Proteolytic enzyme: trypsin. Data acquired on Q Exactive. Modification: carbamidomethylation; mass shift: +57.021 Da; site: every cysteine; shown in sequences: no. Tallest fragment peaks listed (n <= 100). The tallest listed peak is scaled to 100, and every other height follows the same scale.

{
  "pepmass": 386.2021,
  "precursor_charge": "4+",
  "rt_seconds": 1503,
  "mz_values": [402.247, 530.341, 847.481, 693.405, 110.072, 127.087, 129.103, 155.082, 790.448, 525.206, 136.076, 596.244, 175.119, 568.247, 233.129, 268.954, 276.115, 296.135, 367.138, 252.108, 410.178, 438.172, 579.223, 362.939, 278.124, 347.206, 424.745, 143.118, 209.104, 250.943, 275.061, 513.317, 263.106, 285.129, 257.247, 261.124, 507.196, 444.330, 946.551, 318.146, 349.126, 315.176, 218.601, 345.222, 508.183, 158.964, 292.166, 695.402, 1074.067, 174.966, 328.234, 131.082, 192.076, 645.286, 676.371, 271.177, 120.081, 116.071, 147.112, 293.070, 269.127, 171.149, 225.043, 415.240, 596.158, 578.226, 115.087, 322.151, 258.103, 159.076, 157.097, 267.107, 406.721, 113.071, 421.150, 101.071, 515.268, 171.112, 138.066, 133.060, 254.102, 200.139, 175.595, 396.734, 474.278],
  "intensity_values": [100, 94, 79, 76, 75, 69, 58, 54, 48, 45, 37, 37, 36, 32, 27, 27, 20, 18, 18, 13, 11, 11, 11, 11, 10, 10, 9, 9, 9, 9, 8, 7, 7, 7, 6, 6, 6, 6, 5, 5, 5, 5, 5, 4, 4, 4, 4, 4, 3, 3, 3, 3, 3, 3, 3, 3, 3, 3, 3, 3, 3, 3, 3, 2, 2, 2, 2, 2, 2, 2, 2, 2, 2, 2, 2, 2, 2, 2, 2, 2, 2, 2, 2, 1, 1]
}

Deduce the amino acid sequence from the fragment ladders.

The precursor is at m/z 386.2021, its charge is 4+, and its neutral mass is 1540.779 Da.

y ions: C-terminus first, starting mass water plus a proton (19.018):
y1 175.119: +156.101 = R
y3 345.222: +170.103 = a gap that could be A + V, or G + L/I
y4 402.247: +57.025 = G
y5 530.341: +128.094 = K
y6 693.405: +163.064 = Y
y8 847.481: +154.076 = a gap that could be G + P
y9 946.551: +99.070 = V
Gap between the last y ion and the whole peptide (MH+): 595.24 = a gap, left open

For the b series, read from the N-terminus and start from a proton (1.007):
b2 159.076: +158.069 = a gap that could be A + S, or G + T
b3 296.135: +137.059 = H
b4 410.178: +114.043 = N
b5 525.206: +115.028 = D
b6 596.244: +71.038 = A

Combined: (158.069 Da)HNDAV(154.076 Da)YKG(170.103 Da)R. These steps give only the mass of each gap.

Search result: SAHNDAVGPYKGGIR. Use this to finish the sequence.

158.069: SA, 158.069 by calculation
154.076: GP, 154.074 by calculation
170.103: GI, 170.106 by calculation
Whole peptide: calculated 1540.775 Da, measured 1540.779.

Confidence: secure
Fragment assignments: 175.119 is y1 +R, 345.222 is y3 +GI, 402.247 is y4 +G, 530.341 is y5 +K, 693.405 is y6 +Y, 347.206 is y6(2+), 847.481 is y8 +GP, 946.551 is y9 +V, 159.076 is b2 +SA, 296.135 is b3 +H, 410.178 is b4 +N, 525.206 is b5 +D, 263.106 is b5(2+), 596.244 is b6 +A, 271.177 is y2-NH3, 513.317 is y5-NH3, 278.124 is b3-H2O, 507.196 is b5-H2O, 508.183 is b5-NH3, 254.102 is b5-H2O(2+), 131.082 is a2, 568.247 is a6, 127.087 is int. GP-CO, 129.103 is int. VG-CO, 143.118 is int. AV-CO, 155.082 is int. GP, 157.097 is int. VG, 171.112 is int. AV, 209.104 is int. AH, 233.129 is int. PY-CO, 252.108 is int. HN, 261.124 is int. PY, 292.166 is int. YK, 318.146 is int. GPY, 367.138 is int. HND, 438.172 is int. AHND, 110.072 is H immonium, 136.076 is Y immonium